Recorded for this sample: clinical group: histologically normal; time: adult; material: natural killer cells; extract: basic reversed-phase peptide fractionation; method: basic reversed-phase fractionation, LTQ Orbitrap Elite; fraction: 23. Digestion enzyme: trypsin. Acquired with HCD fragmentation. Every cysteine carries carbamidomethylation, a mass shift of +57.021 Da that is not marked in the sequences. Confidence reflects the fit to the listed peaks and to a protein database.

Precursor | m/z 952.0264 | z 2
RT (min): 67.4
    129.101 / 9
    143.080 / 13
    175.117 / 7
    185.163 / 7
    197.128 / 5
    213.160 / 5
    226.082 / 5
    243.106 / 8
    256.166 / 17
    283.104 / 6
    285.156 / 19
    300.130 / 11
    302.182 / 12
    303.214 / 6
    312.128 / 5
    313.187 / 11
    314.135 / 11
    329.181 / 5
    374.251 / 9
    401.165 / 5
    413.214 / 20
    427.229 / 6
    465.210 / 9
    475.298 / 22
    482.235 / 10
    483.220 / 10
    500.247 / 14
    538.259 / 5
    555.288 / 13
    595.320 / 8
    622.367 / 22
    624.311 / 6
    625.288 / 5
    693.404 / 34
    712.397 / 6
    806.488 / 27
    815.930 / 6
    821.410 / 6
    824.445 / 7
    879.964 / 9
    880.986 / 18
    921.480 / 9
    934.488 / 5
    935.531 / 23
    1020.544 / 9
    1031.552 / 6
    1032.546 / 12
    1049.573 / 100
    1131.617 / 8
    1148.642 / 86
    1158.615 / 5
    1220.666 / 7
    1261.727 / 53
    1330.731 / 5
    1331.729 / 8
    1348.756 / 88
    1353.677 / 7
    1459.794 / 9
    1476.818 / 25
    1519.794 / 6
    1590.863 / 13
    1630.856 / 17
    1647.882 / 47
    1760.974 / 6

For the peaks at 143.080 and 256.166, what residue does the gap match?
The residue mass of leucine or isoleucine (L/I) is 113.084, which matches the gap of 113.086.

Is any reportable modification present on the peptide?
Yes, the peptide bears carbamylation on the N-terminus.

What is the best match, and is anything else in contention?
1. [+43.0058]-VIGNQSLVNELAFTARK (99%)

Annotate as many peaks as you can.
129.101 y1-H2O
143.080 b1
185.163 LV-CO internal
213.160 LV internal
243.106 NQ internal
256.166 b2
285.156 IGN internal
300.130 GNQ internal
303.214 y2
313.187 b3
329.181 QSL internal
374.251 y3
413.214 IGNQ internal
427.229 b4
475.298 y4
538.259 b5-NH3
555.288 b5
622.367 y5
624.311 b6-H2O
625.288 b6-NH3
693.404 y6
806.488 y7
815.930 y15-NH3++
824.445 y15++
880.986 y16++
935.531 y8
1032.546 y9-NH3
1049.573 y9
1131.617 y10-NH3
1148.642 y10
1261.727 y11
1331.729 y12-NH3
1348.756 y12
1459.794 y13-NH3
1476.818 y13
1590.863 y14
1630.856 y15-NH3
1647.882 y15
1760.974 y16

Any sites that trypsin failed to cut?
Yes, 1; the enzyme did not cut after R16.

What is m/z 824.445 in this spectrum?
The peak at m/z 824.445 belongs to y15++, i.e. the last 15 residues (GNQSLVNELAFTARK), charge 2+.

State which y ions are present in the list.
y2, y3, y4, y5, y6, y7, y8, y9, y10, y11, y12, y13, y14, y15 and y16.

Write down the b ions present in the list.
b1, b2, b3, b4 and b5.